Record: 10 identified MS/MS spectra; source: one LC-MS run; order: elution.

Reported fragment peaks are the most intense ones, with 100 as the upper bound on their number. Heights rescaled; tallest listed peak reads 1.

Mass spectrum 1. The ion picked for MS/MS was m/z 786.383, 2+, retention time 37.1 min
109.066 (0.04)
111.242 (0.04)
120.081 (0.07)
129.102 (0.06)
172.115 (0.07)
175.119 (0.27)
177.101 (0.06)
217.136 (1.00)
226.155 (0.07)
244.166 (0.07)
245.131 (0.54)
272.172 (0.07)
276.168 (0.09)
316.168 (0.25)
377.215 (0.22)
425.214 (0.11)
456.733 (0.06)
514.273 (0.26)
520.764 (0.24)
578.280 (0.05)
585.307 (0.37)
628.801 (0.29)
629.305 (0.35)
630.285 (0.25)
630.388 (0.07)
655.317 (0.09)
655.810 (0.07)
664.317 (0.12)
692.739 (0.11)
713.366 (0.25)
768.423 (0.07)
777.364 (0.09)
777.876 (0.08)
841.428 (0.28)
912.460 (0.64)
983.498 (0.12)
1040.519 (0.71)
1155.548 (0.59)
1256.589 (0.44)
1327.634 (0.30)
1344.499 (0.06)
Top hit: MLATDGAAQQAHTTR [99%]
Theoretical neutral mass: 1570.7522 Da
Intensity explained: 86%
Bonds covered: 13 of 14
Residues whose order the peaks leave open: M1-L2
Annotation: 217.136 (a2), 1040.519 (y10), 912.460 (y8), 1155.548 (y11), 245.131 (b2), 1256.589 (y12), 585.307 (y5), 629.305 (y12^2+ isotope), 1327.634 (y13), 628.801 (y12^2+), 841.428 (y7), 175.119 (y1), 514.273 (y4), 316.168 (b3), 713.366 (y6), 520.764 (y10^2+), 377.215 (y3), 664.317 (y13^2+), 983.498 (y9), 276.168 (y2), 655.317 (y13-H2O^2+), 777.364 (parent-H2O^2+), 777.876 (parent-NH3^2+), 655.810 (y13-NH3^2+), 456.733 (y8^2+), 578.280 (y11^2+)

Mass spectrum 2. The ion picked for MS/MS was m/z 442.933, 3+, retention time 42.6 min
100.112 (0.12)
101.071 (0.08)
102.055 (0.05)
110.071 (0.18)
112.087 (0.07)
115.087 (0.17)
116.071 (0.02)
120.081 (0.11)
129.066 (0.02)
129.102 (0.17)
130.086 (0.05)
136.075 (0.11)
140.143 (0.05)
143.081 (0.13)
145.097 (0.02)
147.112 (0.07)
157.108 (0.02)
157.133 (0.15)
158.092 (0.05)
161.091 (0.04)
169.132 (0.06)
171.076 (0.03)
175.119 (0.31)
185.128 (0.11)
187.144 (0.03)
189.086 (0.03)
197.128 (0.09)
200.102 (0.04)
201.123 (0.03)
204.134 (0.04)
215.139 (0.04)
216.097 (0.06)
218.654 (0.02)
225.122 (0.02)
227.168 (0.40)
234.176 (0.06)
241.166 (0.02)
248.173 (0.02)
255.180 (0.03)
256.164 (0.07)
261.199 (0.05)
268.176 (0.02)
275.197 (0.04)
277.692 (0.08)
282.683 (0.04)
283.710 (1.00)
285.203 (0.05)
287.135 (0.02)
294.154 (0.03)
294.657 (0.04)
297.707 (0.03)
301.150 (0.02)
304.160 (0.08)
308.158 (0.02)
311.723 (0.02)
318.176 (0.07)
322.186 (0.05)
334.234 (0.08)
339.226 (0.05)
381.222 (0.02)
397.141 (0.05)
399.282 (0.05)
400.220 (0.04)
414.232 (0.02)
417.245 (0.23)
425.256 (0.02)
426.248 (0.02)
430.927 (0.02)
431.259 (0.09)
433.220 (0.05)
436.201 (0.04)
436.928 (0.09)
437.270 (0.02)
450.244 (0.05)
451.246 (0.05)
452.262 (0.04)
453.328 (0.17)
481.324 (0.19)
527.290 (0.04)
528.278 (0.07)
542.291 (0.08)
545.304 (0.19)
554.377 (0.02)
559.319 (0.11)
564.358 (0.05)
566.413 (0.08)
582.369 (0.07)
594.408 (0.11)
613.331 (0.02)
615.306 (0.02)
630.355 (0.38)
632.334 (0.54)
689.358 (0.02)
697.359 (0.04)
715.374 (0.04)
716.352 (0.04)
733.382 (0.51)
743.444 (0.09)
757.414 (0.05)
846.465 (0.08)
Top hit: RKPVLTSQLER [99%]
Theoretical neutral mass: 1325.7779 Da
Intensity explained: 37%
Bonds covered: 8 of 10
Residues whose order the peaks leave open: R1-K2, P3-V4
Annotation: 632.334 (y5), 733.382 (y6), 175.119 (y1), 417.245 (y3), 545.304 (y4), 481.324 (b4), 453.328 (a4), 594.408 (b5), 436.928 (parent-H2O^3+), 101.071 (imm Q), 846.465 (y7), 566.413 (a5), 304.160 (y2), 112.087 (imm R-NH3), 528.278 (y4-NH3), 339.226 (b6-H2O^2+), 285.203 (b2), 158.092 (y1-NH3), 102.055 (imm E), 715.374 (y6-H2O), 400.220 (y3-NH3), 716.352 (y6-NH3), 527.290 (y4-H2O), 297.707 (b5^2+), 241.166 (b4^2+), 268.176 (b2-NH3), 157.108 (y1-H2O), 308.158 (y5-NH3^2+), 287.135 (y2-NH3), 615.306 (y5-NH3)

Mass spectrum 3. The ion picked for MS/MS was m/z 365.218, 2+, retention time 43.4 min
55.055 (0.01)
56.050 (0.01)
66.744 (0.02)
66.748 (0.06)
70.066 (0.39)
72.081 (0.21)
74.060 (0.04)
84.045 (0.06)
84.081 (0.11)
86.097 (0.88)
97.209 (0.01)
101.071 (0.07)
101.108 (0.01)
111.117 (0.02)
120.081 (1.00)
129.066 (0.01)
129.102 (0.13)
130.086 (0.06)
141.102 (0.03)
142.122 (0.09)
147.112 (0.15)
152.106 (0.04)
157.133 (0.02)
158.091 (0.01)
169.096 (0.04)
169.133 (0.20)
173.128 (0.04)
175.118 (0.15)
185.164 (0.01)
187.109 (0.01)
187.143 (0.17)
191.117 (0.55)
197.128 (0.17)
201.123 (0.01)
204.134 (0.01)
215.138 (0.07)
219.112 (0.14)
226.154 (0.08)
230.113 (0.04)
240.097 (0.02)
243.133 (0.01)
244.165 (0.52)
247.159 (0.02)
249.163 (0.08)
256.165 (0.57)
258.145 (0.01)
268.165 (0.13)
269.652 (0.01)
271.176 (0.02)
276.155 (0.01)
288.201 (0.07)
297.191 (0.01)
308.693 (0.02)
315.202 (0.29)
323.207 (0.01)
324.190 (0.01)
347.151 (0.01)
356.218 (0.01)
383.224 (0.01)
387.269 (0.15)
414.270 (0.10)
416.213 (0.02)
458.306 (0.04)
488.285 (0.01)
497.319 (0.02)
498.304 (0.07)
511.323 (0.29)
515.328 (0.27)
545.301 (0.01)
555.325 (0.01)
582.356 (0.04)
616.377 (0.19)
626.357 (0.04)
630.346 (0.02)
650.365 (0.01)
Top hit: FAPVAPK [99%]
Theoretical neutral mass: 728.4221 Da
Intensity explained: 63%
Bonds covered: 6 of 6
Residues whose order the peaks leave open: none
Annotation: 120.081 (imm F), 256.165 (y5^2+), 191.117 (a2), 244.165 (y2), 70.066 (imm P), 511.323 (y5), 315.202 (y3), 72.081 (imm V), 169.133 (internal PV-CO), 197.128 (internal PV), 147.112 (y1), 219.112 (b2), 129.102 (y1-H2O), 268.165 (internal APV), 84.081 (imm K-NH3), 414.270 (y4), 226.154 (y2-H2O), 130.086 (y1-NH3), 169.096 (internal AP), 582.356 (y6), 141.102 (internal AP-CO), 297.191 (y3-H2O), 101.108 (imm K)

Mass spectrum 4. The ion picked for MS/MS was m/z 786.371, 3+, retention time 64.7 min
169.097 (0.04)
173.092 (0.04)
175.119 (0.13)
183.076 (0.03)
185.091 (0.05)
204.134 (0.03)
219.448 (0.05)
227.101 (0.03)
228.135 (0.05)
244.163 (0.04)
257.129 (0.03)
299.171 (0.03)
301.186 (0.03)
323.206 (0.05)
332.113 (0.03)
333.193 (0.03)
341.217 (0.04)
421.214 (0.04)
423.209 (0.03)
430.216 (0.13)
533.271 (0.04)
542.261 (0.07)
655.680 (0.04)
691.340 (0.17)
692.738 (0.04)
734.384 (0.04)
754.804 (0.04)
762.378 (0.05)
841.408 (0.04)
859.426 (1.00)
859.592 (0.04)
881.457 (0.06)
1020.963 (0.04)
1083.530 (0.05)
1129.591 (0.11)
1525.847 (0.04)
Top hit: EAPPKPQDAFSDSQPASAAESAR [90%]
Theoretical neutral mass: 2356.0931 Da
Intensity explained: 65%
Bonds covered: 6 of 22
Residues whose order the peaks leave open: E1-Q14, S17-A18, A19-E20, S21-A22
Annotation: 859.426 (y9), 691.340 (y7), 430.216 (y9^2+), 175.119 (y1), 323.206 (internal PPK), 762.378 (y8), 533.271 (y5), 841.408 (y9-H2O), 173.092 (a2), 169.097 (internal AP), 421.214 (y9-H2O^2+), 333.193 (y3), 423.209 (b8-H2O^2+), 183.076 (b2-H2O)

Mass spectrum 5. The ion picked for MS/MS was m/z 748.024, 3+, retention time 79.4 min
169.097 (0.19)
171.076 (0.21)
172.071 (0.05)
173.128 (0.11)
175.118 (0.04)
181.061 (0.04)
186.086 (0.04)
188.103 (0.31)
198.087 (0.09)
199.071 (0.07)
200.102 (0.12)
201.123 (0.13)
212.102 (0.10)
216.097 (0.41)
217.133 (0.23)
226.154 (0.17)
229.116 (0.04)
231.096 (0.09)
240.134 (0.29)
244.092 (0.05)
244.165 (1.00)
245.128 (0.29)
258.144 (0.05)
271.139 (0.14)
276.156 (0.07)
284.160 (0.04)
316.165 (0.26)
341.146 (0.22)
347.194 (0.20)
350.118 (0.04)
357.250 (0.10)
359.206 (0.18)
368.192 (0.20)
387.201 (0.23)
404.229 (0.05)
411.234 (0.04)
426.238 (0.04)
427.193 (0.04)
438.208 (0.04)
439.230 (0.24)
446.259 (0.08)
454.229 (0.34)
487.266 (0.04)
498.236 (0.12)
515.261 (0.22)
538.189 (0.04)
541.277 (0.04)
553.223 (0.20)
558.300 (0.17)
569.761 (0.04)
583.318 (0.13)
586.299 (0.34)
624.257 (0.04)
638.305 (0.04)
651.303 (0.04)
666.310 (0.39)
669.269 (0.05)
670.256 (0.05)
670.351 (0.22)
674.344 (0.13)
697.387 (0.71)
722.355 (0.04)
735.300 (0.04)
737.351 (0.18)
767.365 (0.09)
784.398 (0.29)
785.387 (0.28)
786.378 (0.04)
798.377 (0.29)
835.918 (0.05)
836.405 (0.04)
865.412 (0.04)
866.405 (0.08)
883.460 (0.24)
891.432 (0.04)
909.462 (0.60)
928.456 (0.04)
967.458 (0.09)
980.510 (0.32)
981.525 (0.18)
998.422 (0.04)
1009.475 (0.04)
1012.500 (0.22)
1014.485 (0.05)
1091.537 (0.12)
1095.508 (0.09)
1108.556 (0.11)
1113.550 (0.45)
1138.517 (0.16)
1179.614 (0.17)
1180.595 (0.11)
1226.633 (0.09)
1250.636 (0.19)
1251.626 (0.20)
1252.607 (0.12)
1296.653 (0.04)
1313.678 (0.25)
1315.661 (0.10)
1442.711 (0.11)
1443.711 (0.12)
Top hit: NTNGGQDLESLTEVNSHVAEK [99%]
Theoretical neutral mass: 2241.0509 Da
Intensity explained: 25%
Bonds covered: 15 of 20
Residues whose order the peaks leave open: N1-T2, N3-G4, G5-Q6, D7-L8, E20-K21
Annotation: 1113.550 (y10), 216.097 (b2), 188.103 (a2), 784.398 (y7), 1313.678 (y12), 883.460 (y8), 1012.500 (y9), 670.351 (y6), 347.194 (y3), 583.318 (y5), 1443.711 (y13 isotope), 498.236 (y9-NH3^2+), 1442.711 (y13), 767.365 (y7-NH3), 198.087 (b2-H2O), 1226.633 (y11), 446.259 (y4), 199.071 (b2-NH3), 276.156 (y2), 835.918 (y15^2+), 258.144 (y2-H2O), 438.208 (internal VNSH), 891.432 (y16-NH3^2+), 928.456 (y17^2+), 998.422 (b10-H2O), 1296.653 (y12-NH3)
Likely also present: FPAAQAPDPNEIPK, charge 2, m/z 747.88; its peaks: 244.165 (y2), 245.128 (b2), 316.165 (b3), 357.250 (y3), 387.201 (b4), 515.261 (b5), 586.299 (b6), 697.387 (y6), 798.377 (b8), 909.462 (y8), 1009.475 (b10), 1108.556 (y10), 1138.517 (b11), 1250.636 (y12)

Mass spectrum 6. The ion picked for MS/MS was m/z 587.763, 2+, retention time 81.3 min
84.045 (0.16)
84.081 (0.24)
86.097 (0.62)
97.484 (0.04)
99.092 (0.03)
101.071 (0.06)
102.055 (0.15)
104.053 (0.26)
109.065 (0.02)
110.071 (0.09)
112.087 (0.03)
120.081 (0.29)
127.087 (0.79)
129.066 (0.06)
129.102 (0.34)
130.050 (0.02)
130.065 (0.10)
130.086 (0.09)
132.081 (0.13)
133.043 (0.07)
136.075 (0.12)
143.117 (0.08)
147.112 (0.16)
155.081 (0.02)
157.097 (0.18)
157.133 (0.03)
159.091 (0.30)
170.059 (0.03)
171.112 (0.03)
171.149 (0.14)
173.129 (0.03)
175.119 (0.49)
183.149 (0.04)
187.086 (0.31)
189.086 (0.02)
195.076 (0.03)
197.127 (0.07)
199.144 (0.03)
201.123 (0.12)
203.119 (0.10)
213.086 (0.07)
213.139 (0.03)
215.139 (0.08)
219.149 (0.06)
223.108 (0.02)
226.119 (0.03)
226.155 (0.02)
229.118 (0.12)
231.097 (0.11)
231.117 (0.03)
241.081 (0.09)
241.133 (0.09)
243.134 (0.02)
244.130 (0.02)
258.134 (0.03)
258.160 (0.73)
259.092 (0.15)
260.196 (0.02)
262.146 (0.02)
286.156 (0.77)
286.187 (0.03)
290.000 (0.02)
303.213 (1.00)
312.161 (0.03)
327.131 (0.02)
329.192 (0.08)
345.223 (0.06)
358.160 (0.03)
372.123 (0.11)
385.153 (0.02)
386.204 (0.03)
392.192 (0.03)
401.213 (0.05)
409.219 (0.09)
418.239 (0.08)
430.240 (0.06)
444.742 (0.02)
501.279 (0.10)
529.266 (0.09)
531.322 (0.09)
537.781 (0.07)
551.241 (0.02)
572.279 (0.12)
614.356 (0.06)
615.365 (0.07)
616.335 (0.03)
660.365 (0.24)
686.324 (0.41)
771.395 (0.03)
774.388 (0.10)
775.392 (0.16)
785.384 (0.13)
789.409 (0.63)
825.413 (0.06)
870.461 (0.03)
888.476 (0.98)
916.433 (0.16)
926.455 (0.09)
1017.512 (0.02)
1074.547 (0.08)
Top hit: EEMVNYFSR [99%]
Theoretical neutral mass: 1173.5125 Da
Intensity explained: 20%
Bonds covered: 5 of 8
Residues whose order the peaks leave open: M3-V4, F7-S8
Annotation: 175.119 (y1), 686.324 (y5), 120.081 (imm F), 104.053 (imm M), 916.433 (y7), 84.045 (imm E-H2O), 102.055 (a1), 259.092 (b2), 136.075 (imm Y), 572.279 (y4), 372.123 (b3-H2O), 231.097 (a2), 409.219 (y3), 241.081 (b2-H2O), 112.087 (imm R-NH3), 392.192 (y3-NH3)

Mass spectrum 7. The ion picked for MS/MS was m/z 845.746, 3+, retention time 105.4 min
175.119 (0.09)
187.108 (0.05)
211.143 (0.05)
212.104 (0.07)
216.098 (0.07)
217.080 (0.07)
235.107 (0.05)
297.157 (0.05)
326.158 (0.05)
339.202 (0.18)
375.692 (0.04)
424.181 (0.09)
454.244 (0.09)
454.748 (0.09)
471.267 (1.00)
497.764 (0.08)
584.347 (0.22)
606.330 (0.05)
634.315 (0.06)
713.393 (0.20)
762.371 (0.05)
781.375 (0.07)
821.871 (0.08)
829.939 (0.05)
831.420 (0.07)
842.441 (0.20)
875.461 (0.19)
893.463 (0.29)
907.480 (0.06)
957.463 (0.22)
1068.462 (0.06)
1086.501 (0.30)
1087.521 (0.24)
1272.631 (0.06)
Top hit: EPSQPLQLPSEGSVEDEELPAQR [90%]
Theoretical neutral mass: 2534.2136 Da
Intensity explained: 79%
Bonds covered: 9 of 22
Residues whose order the peaks leave open: E1-L8, P9-G12, S13-V14, P20-Q22
Annotation: 471.267 (y4), 1086.501 (y9), 893.463 (b8), 957.463 (y8), 584.347 (y5), 713.393 (y6), 842.441 (y7), 875.461 (b8-H2O), 339.202 (internal QPL), 175.119 (y1), 454.244 (y4-NH3), 424.181 (b4-H2O), 821.871 (y15^2+), 216.098 (internal SQ), 217.080 (internal SE), 634.315 (b6-H2O), 1272.631 (y11), 297.157 (internal PAQ), 762.371 (b7-H2O), 211.143 (internal PL), 187.108 (internal SV)

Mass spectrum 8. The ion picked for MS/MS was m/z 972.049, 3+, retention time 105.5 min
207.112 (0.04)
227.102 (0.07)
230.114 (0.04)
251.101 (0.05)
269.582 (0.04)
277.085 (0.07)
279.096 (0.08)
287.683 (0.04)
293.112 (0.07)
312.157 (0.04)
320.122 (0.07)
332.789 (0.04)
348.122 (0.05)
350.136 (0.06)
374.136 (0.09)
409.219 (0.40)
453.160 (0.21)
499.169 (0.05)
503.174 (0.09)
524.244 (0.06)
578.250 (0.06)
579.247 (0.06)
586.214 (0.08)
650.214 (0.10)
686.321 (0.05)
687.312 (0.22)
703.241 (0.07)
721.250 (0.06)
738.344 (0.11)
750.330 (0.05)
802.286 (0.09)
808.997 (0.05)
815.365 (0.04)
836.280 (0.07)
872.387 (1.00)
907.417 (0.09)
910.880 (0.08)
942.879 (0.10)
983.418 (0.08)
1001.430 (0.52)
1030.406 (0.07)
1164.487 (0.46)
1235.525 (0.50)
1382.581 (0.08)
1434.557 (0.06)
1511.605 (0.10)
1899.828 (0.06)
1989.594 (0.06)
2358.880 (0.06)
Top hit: SSYDYGELDPEM[Oxidation]EM[Oxidation]AYEGQYDAYR [99%]
Theoretical neutral mass: 2913.1269 Da
Intensity explained: 76%
Bonds covered: 12 of 23
Residues whose order the peaks leave open: S1-D4, Y5-E7, L8-D9, P10-M12, E13-M14, A22-R24
Annotation: 872.387 (y7), 1001.430 (y8), 1235.525 (y10), 1164.487 (y9), 409.219 (y3), 687.312 (y5), 453.160 (b4), 942.879 (y15^2+), 1511.605 (y12), 650.214 (internal PEM[Oxidation]EM[Oxidation]), 374.136 (internal PEM[Oxidation]), 802.286 (b7), 279.096 (internal YD), 983.418 (y8-H2O), 277.085 (internal EM[Oxidation]), 227.102 (internal PE), 320.122 (b3-H2O), 293.112 (internal YE), 1030.406 (b9), 721.250 (internal PEM[Oxidation]EM[Oxidation]A), 524.244 (y4), 350.136 (internal YGE), 251.101 (internal SY), 348.122 (internal EM[Oxidation]A), 815.365 (y6)

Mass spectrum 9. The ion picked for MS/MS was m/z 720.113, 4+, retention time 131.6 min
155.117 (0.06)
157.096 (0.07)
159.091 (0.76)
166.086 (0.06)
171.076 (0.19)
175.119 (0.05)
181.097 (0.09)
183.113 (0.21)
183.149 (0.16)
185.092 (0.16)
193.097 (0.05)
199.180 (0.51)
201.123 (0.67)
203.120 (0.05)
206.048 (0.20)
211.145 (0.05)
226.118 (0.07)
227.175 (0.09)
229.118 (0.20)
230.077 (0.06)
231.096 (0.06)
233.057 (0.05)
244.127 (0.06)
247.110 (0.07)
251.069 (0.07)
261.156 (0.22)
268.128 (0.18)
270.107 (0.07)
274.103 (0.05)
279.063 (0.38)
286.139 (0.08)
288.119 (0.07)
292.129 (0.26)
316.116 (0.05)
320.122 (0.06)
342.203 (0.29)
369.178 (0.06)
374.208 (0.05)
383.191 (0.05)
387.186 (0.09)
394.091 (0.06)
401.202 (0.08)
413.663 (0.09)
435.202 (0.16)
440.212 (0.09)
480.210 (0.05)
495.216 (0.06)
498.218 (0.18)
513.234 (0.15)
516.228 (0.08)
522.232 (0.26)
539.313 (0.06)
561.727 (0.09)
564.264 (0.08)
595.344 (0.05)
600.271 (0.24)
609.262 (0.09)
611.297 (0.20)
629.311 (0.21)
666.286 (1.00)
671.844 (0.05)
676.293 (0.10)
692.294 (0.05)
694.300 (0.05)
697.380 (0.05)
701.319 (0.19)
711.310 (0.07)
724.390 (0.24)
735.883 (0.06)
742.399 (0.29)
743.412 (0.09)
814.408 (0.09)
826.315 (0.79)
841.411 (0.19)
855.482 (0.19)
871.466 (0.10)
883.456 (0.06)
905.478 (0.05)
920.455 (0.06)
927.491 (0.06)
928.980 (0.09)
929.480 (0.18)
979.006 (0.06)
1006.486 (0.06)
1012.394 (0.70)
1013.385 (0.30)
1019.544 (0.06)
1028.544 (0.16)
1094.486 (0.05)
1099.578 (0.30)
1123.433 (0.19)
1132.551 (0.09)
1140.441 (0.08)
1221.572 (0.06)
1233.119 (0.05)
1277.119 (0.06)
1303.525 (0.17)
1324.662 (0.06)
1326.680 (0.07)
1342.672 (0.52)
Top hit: EVPSTASSYVDSALKPLYQLQSGHGDK [90%]
Theoretical neutral mass: 2876.4192 Da
Intensity explained: 20%
Bonds covered: 10 of 26
Residues whose order the peaks leave open: E1-V2, P3-S4, T5-V10, S12-L14, P16-L17, Y18-Q19, L20-Q21, G23-K27
Annotation: 201.123 (a2), 1342.672 (y12), 292.129 (y6-NH3^2+), 600.271 (y6), 229.118 (b2), 841.411 (y8), 929.480 (y17^2+ isotope), 513.234 (y5), 871.466 (y16^2+), 1132.551 (y10), 928.980 (y17^2+), 711.310 (y7-NH3), 1324.662 (y12-H2O), 920.455 (y17-NH3^2+), 735.883 (y13^2+), 244.127 (y2-H2O), 671.844 (y12^2+), 1233.119 (y23^2+)

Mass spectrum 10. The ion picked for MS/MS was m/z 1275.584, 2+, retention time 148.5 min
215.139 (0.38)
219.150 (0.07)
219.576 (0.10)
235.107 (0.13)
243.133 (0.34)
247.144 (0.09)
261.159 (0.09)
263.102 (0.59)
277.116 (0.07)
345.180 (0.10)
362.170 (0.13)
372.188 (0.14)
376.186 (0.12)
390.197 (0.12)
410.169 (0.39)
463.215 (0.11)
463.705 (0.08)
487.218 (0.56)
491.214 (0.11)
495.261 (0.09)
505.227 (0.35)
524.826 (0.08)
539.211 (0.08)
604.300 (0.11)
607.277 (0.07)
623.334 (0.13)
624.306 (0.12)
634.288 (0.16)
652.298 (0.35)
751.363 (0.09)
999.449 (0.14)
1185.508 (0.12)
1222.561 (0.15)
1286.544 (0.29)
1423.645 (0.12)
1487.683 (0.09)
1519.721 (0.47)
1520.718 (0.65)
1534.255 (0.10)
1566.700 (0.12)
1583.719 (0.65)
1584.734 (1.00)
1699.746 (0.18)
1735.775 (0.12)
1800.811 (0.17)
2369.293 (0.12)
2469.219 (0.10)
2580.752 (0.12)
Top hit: ELFDFVTDPSITADNM[Oxidation]DAYLEK [90%]
Theoretical neutral mass: 2549.1520 Da
Intensity explained: 69%
Bonds covered: 10 of 21
Residues whose order the peaks leave open: E1-L2, T7-D8, P9-I11, A13-D14, N15-D17, A18-K22
Annotation: 1584.734 (y14 isotope), 1583.719 (y14), 1520.718 (y14-CH4SO isotope), 487.218 (b4-H2O), 1519.721 (y14-CH4SO), 410.169 (internal FDF), 215.139 (a2), 505.227 (b4), 652.298 (b5), 243.133 (b2), 1286.544 (y11), 634.288 (b5-H2O), 1222.561 (y11-CH4SO), 999.449 (y8), 372.188 (b3-H2O), 362.170 (internal DFV), 623.334 (y5), 1566.700 (y14-NH3), 1185.508 (y10), 390.197 (b3), 376.186 (internal LFD), 463.215 (internal DFVT), 751.363 (b6)

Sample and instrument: Organism of origin: Mus musculus. The sample: strain: Pkd1 flox/flox; Pax8rtTA; TetOCre; material: primary kidney cell culture; extract: anti-Anks3 immunoprecipitate, 75 kDa gel band. Protein digestion was performed with trypsin. Instrument used: Q Exactive Plus.